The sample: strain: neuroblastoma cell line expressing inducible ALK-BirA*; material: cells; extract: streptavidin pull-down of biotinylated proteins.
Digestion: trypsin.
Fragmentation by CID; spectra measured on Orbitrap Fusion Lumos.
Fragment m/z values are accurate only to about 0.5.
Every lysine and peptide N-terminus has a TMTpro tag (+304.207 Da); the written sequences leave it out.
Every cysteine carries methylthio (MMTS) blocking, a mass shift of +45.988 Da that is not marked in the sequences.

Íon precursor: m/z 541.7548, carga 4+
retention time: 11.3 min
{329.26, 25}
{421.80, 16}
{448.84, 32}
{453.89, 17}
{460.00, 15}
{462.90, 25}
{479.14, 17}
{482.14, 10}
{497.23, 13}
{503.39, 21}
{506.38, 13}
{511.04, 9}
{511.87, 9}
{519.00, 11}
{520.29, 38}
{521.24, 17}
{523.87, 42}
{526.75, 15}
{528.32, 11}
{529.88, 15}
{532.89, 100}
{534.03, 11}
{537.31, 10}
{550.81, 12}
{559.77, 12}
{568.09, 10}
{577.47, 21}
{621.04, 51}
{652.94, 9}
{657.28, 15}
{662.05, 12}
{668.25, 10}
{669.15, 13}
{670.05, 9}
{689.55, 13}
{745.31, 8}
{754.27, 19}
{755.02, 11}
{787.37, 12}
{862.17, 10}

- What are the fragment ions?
  520.29 [y6], 657.28 [y7], 329.26 [y7^2+], 421.80 [y9^2+], 577.47 [y12^2+], 621.04 [y13^2+], 689.55 [y14^2+], 862.17 [y19^2+], 787.37 [b6], 462.90 [b7^2+], 506.38 [b8^2+], 662.05 [b11^2+], 754.27 [b13^2+], 652.94 [b11-H2O^2+], 537.31 [p-H2O^4+], 521.24 [y6 isotope]

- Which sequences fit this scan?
  HGSGSGHSSSHGQHGSGSGR
Match confidence: 99%